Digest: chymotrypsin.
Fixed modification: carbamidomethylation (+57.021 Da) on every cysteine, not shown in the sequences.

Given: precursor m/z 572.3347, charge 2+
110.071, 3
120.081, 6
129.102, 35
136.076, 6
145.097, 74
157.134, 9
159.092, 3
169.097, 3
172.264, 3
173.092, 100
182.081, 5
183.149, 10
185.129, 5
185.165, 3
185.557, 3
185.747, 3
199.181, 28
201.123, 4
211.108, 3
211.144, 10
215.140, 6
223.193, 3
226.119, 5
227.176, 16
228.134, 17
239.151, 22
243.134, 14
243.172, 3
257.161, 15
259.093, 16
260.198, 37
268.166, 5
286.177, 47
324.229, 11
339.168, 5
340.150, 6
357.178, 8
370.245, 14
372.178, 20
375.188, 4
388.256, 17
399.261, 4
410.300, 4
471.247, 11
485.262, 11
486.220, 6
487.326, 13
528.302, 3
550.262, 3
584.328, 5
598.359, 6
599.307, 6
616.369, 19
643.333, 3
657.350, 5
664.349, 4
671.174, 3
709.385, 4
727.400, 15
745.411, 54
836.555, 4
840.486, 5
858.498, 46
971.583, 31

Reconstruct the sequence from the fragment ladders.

The precursor ion at m/z 572.3347 carries charge 2+, so its neutral mass is 1142.655 Da.

Reading from the C-terminal end, the y series starts at water plus a proton (19.018):
y2 260.198: +241.180 = a gap (could be K + L/I, in either order)
y3 388.256: +128.058 = Q
y4 487.326: +99.070 = V
y5 616.369: +129.043 = E
y6 745.411: +129.042 = E
y7 858.498: +113.087 = L/I
y8 971.583: +113.085 = L/I
From the final y ion to the whole peptide (MH+): 172.08 = a gap (could be A + T, in either order)

The b series goes from the N-terminus, and its starting value is a proton (1.007):
b2 173.092: +172.085 = a gap (could be A + T, in either order)
b3 286.177: +113.085 = L/I
b4 399.261: +113.084 = L/I
b5 528.302: +129.041 = E
b6 657.350: +129.048 = E

Sequence with mass gaps: <gap 172.085>LLEEVQ<gap 241.180>. Each L may be isoleucine.

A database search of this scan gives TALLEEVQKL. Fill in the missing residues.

172.085 Da is TA, whose residues add up to 172.085.
241.180 Da is KL, whose residues add up to 241.179.
The whole peptide comes to 1142.655 Da, against 1142.655 measured.

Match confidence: secure, 99%
Annotation:
  145.097 a2
  157.134 internal-AL-CO
  173.092 b2
  185.129 internal-AL
  199.181 internal-LL-CO
  215.140 internal-LE-CO
  227.176 internal-LL
  228.134 internal-VQ
  243.134 internal-LE
  243.172 y2-NH3
  257.161 internal-QK
  259.093 internal-EE
  260.198 y2
  268.166 b3-H2O
  286.177 b3
  339.168 internal-EVQ-H2O
  357.178 internal-EVQ
  370.245 y3-H2O
  372.178 internal-LEE
  388.256 y3
  399.261 b4
  471.247 internal-LEEV
  485.262 internal-LLEE
  486.220 internal-EEVQ
  487.326 y4
  528.302 b5
  598.359 y5-H2O
  616.369 y5
  657.350 b6
  727.400 y6-H2O
  745.411 y6
  840.486 y7-H2O
  858.498 y7
  971.583 y8